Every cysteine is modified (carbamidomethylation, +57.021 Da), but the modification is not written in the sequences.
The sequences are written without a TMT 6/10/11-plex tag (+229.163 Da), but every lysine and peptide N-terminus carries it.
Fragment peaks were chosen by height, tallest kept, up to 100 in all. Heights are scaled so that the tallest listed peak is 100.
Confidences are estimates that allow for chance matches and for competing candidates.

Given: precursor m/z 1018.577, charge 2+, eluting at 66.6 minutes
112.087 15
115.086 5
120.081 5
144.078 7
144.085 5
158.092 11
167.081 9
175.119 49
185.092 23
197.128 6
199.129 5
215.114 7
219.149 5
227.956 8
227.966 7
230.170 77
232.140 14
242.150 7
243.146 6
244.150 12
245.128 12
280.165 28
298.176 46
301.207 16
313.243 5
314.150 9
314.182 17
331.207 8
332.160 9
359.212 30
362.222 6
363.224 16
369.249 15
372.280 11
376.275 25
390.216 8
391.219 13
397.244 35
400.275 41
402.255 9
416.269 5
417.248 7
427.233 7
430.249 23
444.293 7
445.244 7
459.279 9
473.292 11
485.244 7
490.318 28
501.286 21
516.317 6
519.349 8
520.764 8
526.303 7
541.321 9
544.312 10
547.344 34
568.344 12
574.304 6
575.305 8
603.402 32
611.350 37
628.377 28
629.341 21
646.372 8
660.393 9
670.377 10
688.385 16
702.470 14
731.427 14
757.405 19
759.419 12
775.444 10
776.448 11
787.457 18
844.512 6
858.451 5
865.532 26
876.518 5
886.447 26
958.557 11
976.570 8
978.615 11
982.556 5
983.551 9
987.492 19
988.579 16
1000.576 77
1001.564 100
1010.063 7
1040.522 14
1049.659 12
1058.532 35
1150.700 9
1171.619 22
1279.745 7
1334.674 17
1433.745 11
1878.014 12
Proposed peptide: Q(+0.98)AAQQETAIYVLNK (prob. 99%)
Modifications: deamidation on Q1 | Matched intensity: 33% | Bonds covered: 13 of 13 | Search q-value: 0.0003 | Stretches of unproven order: none
Peak assignments: intact tag (230.170); b1 (359.212); y1 (376.275); a2 (402.255); b2 (430.249); a3 (473.292); y2 (490.318); b3 (501.286); y3 (603.402); b4 (629.341); y4 (702.470); b5 (757.405); a6 (858.451); y5 (865.532); b6 (886.447); y6 (978.615); b7 (987.492); prec-NH3++ (1010.063); b8-H2O (1040.522); y7 (1049.659); b8 (1058.532); y8 (1150.700); b9 (1171.619); y9 (1279.745); b10 (1334.674); b11 (1433.745)

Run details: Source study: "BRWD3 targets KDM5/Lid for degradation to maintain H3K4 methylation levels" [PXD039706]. The origin of the sample is Drosophila melanogaster. Conditions of this sample: material: embryos; time: 18-24 h after egg laying; extract: anti-HA immunoprecipitation; mixed conditions: BRWD3-HA IP and Oregon-R control IP, 3 replicates each. Proteins were cut into peptides with trypsin. The peptide ions were fragmented by HCD; the mass spectrometer was Orbitrap Fusion.